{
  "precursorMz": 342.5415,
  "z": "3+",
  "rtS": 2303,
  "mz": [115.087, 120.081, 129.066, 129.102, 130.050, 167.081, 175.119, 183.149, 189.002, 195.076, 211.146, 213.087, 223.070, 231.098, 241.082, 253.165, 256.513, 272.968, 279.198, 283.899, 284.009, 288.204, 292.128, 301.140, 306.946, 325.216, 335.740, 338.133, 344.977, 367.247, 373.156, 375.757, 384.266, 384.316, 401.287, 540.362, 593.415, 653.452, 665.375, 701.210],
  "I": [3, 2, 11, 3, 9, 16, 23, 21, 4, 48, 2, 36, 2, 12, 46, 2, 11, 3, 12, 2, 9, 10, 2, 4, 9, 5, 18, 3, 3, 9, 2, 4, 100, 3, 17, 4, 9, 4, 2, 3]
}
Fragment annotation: 175.119 y1, 183.149 int(PI-CO), 211.146 int(PI), 231.098 a2, 241.082 b2-H2O, 256.513 y6+++, 279.198 y4++, 288.204 y2, 335.740 y5++, 338.133 b3-H2O, 367.247 int(PIR), 375.757 y6-NH3++, 384.266 y6++, 401.287 y3, 540.362 y4-NH3, 593.415 int(PIRLL), 653.452 y5-NH3
Match: EEPIRLLR
How sure: 99%
Modified residues: none; Calculated mass: 1024.6029 Da; Precursor error: -0.3 ppm; Share of listed intensity explained: 62%; Backbone bonds with an ion: 6 of 7; Stretches of unproven order: none

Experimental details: The sample material stems from Homo sapiens. The protease here was trypsin. Fragment ions were generated by HCD.